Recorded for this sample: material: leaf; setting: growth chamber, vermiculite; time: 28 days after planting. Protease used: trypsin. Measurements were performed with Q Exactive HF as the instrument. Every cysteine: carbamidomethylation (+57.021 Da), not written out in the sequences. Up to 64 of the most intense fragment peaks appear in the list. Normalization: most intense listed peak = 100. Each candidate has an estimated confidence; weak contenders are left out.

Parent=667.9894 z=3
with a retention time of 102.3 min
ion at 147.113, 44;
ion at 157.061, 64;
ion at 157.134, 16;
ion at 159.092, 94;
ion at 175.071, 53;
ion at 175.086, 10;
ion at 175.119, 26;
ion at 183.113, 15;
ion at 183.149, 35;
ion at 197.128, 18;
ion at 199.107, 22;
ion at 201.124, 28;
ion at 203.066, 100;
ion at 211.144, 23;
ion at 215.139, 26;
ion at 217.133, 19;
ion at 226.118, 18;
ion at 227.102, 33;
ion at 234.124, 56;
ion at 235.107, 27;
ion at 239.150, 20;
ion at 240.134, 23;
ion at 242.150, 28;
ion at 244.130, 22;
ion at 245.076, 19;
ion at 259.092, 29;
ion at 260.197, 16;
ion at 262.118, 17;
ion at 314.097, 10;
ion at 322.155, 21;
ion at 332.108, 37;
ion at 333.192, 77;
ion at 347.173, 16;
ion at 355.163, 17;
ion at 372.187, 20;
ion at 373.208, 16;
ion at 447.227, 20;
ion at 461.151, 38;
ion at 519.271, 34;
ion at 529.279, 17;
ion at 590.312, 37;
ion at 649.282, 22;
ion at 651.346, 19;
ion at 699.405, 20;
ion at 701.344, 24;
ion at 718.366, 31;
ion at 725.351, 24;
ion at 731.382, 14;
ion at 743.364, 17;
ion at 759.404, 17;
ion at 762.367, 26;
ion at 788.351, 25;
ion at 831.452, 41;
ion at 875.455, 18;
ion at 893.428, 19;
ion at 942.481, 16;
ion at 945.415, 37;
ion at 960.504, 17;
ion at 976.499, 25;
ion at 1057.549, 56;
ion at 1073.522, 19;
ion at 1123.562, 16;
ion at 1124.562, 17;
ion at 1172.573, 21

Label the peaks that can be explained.
147.11 is y1+ | 333.19 is y2+ | 519.27 is y3+ | 590.31 is y4+ | 718.37 is y5+ | 831.45 is y6+ | 1057.55 is y8+ | 529.28 is y8++ | 1172.57 is y9+ | 203.07 is b2+ | 332.11 is b3+ | 461.15 is b4+ | 945.42 is b8+ | 701.34 is y5-NH3+ | 942.48 is y7-H2O+ | 314.10 is b3-H2O+ | 175.07 is a2+ | 199.11 is int(PE-CO) | 227.10 is int(PE) | 242.15 is int(LQ) | 244.13 is int(KD) | 245.08 is int(DE) | 259.09 is int(EE) | 372.19 is int(QKD) | 159.09 is imm W

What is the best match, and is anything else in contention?
1. SDEELQKDPELQAWWK (prob. 0.99)